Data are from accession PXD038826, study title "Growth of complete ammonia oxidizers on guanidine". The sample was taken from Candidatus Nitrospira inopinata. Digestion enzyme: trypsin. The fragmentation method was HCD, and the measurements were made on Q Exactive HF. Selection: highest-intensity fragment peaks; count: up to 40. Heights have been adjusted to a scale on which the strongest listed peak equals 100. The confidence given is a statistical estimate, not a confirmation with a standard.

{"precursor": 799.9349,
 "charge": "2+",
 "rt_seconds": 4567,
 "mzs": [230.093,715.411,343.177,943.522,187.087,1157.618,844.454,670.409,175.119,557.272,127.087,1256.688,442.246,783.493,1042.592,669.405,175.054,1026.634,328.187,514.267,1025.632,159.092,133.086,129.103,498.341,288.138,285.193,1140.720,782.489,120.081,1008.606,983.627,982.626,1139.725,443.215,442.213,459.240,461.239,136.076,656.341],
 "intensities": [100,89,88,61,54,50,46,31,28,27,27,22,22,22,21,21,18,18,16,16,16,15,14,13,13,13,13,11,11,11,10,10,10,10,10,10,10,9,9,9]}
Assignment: (+43.01)-WLVDVVEPSGSVLR [90%]
PTMs: carbamylation on the N-terminus
Chemical formula: C72H115N19O22
Calculated mass: 1597.8464 Da
Backbone bonds with an ion: 8 of 13
Source protein: Uncharacterized protein (NITINOP_2019, A0A0S4KT89)
Precursor neutral mass: 1597.855 Da
Order not fixed by the main ion series: P8-L13
Ion assignments:
mz,ion
230.09,b1
715.41,y7
343.18,b2
943.52,y9
1157.62,y11
844.45,y8
175.12,y1
557.27,b4
1256.69,y12
442.25,b3
1042.59,y10
328.19,int LVD
159.09,immonium W
443.22,int DVVE
656.34,b5